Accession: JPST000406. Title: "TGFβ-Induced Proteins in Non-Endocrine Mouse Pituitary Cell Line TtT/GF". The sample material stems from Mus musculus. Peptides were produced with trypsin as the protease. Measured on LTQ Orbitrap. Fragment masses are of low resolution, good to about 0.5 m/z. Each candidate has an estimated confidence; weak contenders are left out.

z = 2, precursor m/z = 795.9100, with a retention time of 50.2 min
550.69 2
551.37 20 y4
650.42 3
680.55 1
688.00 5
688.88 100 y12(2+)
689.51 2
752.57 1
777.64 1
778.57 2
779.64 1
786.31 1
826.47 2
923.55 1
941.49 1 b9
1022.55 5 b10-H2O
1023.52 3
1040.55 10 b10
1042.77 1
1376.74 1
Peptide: TLPGGNQC(cam)IVPIC(cam)R(+6) (90%)
PTMs: carbamidomethylation on C8, carbamidomethylation on C13 and a heavy SILAC label on R14; Formula: C60[13C]6H113N21O20S2; Intensity explained: 82%; Cleavages seen: 3 of 13; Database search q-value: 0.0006